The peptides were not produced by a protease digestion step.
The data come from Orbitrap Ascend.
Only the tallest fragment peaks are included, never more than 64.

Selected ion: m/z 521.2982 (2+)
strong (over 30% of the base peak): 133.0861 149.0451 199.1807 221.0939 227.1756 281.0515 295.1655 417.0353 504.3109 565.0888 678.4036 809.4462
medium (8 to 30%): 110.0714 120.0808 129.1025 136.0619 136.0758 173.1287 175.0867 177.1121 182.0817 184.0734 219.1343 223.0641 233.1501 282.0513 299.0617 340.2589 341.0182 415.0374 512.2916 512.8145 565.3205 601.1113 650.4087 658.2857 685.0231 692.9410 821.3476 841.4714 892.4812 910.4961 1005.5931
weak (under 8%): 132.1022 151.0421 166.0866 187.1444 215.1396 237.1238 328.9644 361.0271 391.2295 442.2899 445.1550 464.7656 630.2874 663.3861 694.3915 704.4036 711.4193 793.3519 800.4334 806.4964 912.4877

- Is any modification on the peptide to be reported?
  No.

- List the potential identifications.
  SLARHLMTL
Estimated confidence: 0.99
Also possible: none found

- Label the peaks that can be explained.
  110.0714 is imm(H); 132.1022 is y(1)+; 173.1287 is a(2)+; 215.1396 is y(2)-H2O+; 233.1501 is y(2)+; 512.2916 is precursor-H2O++; 565.3205 is b(5)+; 650.4087 is a(6)+; 678.4036 is b(6)+; 809.4462 is b(7)+; 841.4714 is y(7)+; 892.4812 is b(8)-H2O+; 910.4961 is b(8)+